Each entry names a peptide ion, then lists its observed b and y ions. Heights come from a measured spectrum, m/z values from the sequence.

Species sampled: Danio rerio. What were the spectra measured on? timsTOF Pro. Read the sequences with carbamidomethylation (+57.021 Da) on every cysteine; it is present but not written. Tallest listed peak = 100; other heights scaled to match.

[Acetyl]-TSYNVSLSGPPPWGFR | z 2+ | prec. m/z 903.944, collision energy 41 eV
231.098 (int. 27) [b2];
322.187 (int. 36) [y2];
379.209 (int. 38) [y3];
394.161 (int. 55) [b3];
508.204 (int. 33) [b4];
565.288 (int. 15) [y4];
607.272 (int. 83) [b5];
662.341 (int. 100) [y5];
694.304 (int. 23) [b6];
759.394 (int. 24) [y6];
807.388 (int. 6) [b7];
856.446 (int. 30) [y7];
894.420 (int. 31) [b8];
913.468 (int. 17) [y8];
1000.500 (int. 66) [y9];
1113.584 (int. 8) [y10];
1200.616 (int. 16) [y11];
1299.684 (int. 6) [y12];
1413.727 (int. 8) [y13]

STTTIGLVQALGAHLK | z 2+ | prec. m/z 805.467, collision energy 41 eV
290.135 (int. 52) [b3];
391.182 (int. 47) [b4];
397.256 (int. 13) [y3];
468.293 (int. 48) [y4];
504.266 (int. 10) [b5];
525.314 (int. 92) [y5];
561.288 (int. 47) [b6];
638.398 (int. 42) [y6];
674.372 (int. 24) [b7];
709.436 (int. 89) [y7];
773.440 (int. 10) [b8];
837.494 (int. 68) [y8];
901.499 (int. 11) [b9];
936.562 (int. 94) [y9];
972.536 (int. 41) [b10];
1049.647 (int. 48) [y10];
1106.668 (int. 100) [y11];
1219.752 (int. 11) [y12];
1320.800 (int. 37) [y13];
1421.848 (int. 23) [y14]

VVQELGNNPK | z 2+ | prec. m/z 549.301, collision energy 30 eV
199.144 (int. 33) [b2];
244.166 (int. 50) [y2];
327.203 (int. 33) [b3];
358.208 (int. 37) [y3];
456.245 (int. 10) [b4];
472.251 (int. 34) [y4];
529.273 (int. 53) [y5];
569.329 (int. 42) [b5];
626.351 (int. 40) [b6];
642.357 (int. 94) [y6];
771.400 (int. 100) [y7];
899.458 (int. 51) [y8];
998.527 (int. 19) [y9]

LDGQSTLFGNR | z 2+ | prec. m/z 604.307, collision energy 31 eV
229.118 (int. 84) [b2];
286.140 (int. 48) [b3];
289.162 (int. 40) [y2];
346.183 (int. 83) [y3];
414.198 (int. 69) [b4];
493.252 (int. 88) [y4];
501.230 (int. 48) [b5];
602.278 (int. 33) [b6];
606.336 (int. 54) [y5];
707.383 (int. 29) [y6];
794.416 (int. 100) [y7];
919.452 (int. 40) [b9];
922.474 (int. 23) [y8];
979.496 (int. 29) [y9];
1094.522 (int. 27) [y10]

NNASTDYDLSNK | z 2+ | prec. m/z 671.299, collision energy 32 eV
229.093 (int. 22) [b2];
261.156 (int. 14) [y2];
300.130 (int. 45) [b3];
348.188 (int. 100) [y3];
387.162 (int. 52) [b4];
461.272 (int. 28) [y4];
488.210 (int. 24) [b5];
576.299 (int. 42) [y5];
603.237 (int. 6) [b6];
739.362 (int. 14) [y6];
854.389 (int. 22) [y7];
955.437 (int. 70) [y8];
994.411 (int. 38) [b9];
1042.469 (int. 19) [y9];
1113.506 (int. 42) [y10];
1227.549 (int. 7) [y11]

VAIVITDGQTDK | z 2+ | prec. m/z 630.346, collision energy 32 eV
284.197 (int. 50) [b3];
363.187 (int. 11) [y3];
383.265 (int. 42) [b4];
491.246 (int. 30) [y4];
496.349 (int. 12) [b5];
548.267 (int. 40) [y5];
597.397 (int. 31) [b6];
663.294 (int. 47) [y6];
712.424 (int. 23) [b7];
764.342 (int. 100) [y7];
877.426 (int. 67) [y8];
976.495 (int. 50) [y9];
1089.579 (int. 9) [y10];
1113.579 (int. 4) [b11];
1160.616 (int. 16) [y11]

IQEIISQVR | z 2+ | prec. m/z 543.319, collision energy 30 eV
242.150 (int. 38) [b2];
274.187 (int. 29) [y2];
371.193 (int. 61) [b3];
402.246 (int. 100) [y3];
484.277 (int. 92) [b4];
489.278 (int. 34) [y4];
602.362 (int. 49) [y5];
684.393 (int. 31) [b6];
715.446 (int. 21) [y6];
844.489 (int. 20) [y7];
911.520 (int. 8) [b8];
972.547 (int. 9) [y8]

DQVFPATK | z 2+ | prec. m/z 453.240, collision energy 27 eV
244.093 (int. 14) [b2];
248.160 (int. 13) [y2];
319.198 (int. 11) [y3];
343.161 (int. 11) [b3];
416.250 (int. 100) [y4];
490.230 (int. 7) [b4];
563.319 (int. 68) [y5];
587.282 (int. 8) [b5];
658.320 (int. 11) [b6];
662.387 (int. 30) [y6];
790.446 (int. 5) [y7]

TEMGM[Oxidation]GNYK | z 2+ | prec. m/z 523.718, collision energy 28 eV
231.098 (int. 66) [b2];
310.176 (int. 100) [y2];
362.138 (int. 34) [b3];
424.219 (int. 18) [y3];
481.241 (int. 56) [y4];
566.195 (int. 39) [b5];
628.276 (int. 85) [y5];
685.297 (int. 80) [y6];
737.259 (int. 18) [b7];
816.338 (int. 72) [y7];
945.380 (int. 95) [y8]

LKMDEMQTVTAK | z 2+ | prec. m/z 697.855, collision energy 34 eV
319.198 (int. 35) [y3];
373.227 (int. 22) [b3];
488.254 (int. 100) [b4];
519.314 (int. 60) [y5];
617.296 (int. 43) [b5];
647.372 (int. 53) [y6];
748.337 (int. 22) [b6];
778.413 (int. 67) [y7];
876.395 (int. 58) [b7];
907.455 (int. 38) [y8];
977.443 (int. 33) [b8];
1022.482 (int. 48) [y9];
1153.523 (int. 48) [y10]

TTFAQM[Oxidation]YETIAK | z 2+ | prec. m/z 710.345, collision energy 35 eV
218.150 (int. 81) [y2];
331.234 (int. 26) [y3];
350.171 (int. 42) [b3];
421.208 (int. 43) [b4];
432.282 (int. 14) [y4];
549.267 (int. 48) [b5];
561.324 (int. 72) [y5];
696.302 (int. 12) [b6];
724.388 (int. 94) [y6];
859.365 (int. 14) [b7];
871.423 (int. 63) [y7];
988.408 (int. 12) [b8];
999.482 (int. 100) [y8];
1070.519 (int. 67) [y9];
1089.456 (int. 11) [b9];
1217.587 (int. 11) [y10]

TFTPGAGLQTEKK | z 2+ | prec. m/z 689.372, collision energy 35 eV
249.123 (int. 100) [b2];
275.208 (int. 30) [y2];
350.171 (int. 46) [b3];
505.298 (int. 10) [y4];
575.282 (int. 48) [b6];
633.357 (int. 27) [y5];
746.441 (int. 73) [y6];
803.462 (int. 33) [y7];
873.446 (int. 35) [b9];
874.499 (int. 57) [y8];
931.521 (int. 52) [y9];
974.494 (int. 32) [b10];
1028.573 (int. 33) [y10];
1129.621 (int. 57) [y11]

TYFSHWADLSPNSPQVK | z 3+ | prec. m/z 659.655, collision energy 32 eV
374.240 (int. 24) [y3];
385.214 (int. 100) [y7 2+];
428.730 (int. 39) [y8 2+];
485.272 (int. 27) [y9 2+];
504.714 (int. 15) [b8 2+];
558.325 (int. 6) [y5];
604.772 (int. 38) [b10 2+];
653.299 (int. 13) [b11 2+];
672.367 (int. 24) [y6];
710.320 (int. 19) [b12 2+];
739.873 (int. 24) [y13 2+];
769.420 (int. 34) [y7];
822.357 (int. 31) [b6];
856.452 (int. 7) [y8];
856.923 (int. 15) [y15 2+];
866.392 (int. 17) [b15 2+];
938.455 (int. 20) [y16 2+];
969.536 (int. 13) [y9];
1008.421 (int. 6) [b8];
1084.563 (int. 15) [y10];
1121.505 (int. 26) [b9];
1208.537 (int. 11) [b10];
1341.680 (int. 29) [y12]